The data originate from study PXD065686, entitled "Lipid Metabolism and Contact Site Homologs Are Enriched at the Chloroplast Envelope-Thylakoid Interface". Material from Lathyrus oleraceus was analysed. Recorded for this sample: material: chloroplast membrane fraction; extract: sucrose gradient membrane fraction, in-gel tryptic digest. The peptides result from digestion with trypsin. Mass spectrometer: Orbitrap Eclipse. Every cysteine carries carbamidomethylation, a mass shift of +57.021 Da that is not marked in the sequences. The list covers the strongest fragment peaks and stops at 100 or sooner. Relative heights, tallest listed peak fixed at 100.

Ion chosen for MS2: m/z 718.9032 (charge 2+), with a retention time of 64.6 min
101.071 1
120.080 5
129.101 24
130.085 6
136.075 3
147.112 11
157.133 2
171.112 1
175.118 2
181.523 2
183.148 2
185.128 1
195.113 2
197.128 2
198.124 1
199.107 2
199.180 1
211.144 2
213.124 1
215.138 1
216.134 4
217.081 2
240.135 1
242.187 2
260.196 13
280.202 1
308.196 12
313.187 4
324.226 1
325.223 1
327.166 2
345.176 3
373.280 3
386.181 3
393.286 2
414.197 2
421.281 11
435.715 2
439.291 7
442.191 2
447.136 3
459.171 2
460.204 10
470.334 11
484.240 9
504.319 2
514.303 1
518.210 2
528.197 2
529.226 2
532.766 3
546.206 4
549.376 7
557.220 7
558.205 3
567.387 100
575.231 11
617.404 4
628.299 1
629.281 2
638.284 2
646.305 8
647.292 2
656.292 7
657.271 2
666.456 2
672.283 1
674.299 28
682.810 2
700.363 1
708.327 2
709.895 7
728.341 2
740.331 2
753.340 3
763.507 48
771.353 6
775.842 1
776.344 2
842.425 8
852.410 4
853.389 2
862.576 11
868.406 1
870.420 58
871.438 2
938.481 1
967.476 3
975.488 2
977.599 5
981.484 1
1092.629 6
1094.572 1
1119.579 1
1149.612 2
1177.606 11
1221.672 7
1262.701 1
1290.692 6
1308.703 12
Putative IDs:
  KSEDDVPVPPLLK [0.99]
Modifications: none
Molecular formula: C65H109N15O21
Theoretical neutral mass: 1435.7922 Da
Error: -0.3 ppm
Intensity explained: 86%
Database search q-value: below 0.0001
Source protein: Protein RETICULATA, chloroplastic (KIW84_034296, A0A9D4Y2F9)
Taxon: Pisum sativum
Neutral mass: 1435.792 Da
Residues whose order the peaks leave open: none
Explained peaks:
y5	567.387
b8	870.420
y7	763.507
b6	674.299
y1-H2O	129.101
y2	260.196
int. PPL	308.196
y12	1308.703
y4	470.334
b5	575.231
y8	862.576
int. PPLL	421.281
y1	147.112
b11	1177.606
b4	460.204
b9^2	484.240
a6	646.305
a8	842.425
b5-H2O	557.220
b6-H2O	656.292
p-H2O^2	709.895
y11	1221.672
b7	771.353
b12	1290.692
y10	1092.629
y1-NH3	130.085
y9	977.599
b8-H2O	852.410
b2	216.134
int. PVPPLL	617.404
b10^2	532.766
b3	345.176
b7^2	386.181
int. SEDD	447.136
b5-NH3	558.205
b9	967.476
y3	373.280
b7-H2O	753.340
b6-NH3	657.271
a11	1149.612
y6	666.456
int. EDDV	459.171
y2-H2O	242.187
int. PL	211.144
b2-NH3	199.107
b3-H2O	327.166
int. PP	195.113
int. PL-CO	183.148
int. VP	197.128
b4-H2O	442.191
b8^2	435.715
b8-NH3	853.389
int. PVPPL	504.319
int. SE	217.081
b2-H2O	198.124
a12	1262.701
int. PLL	324.226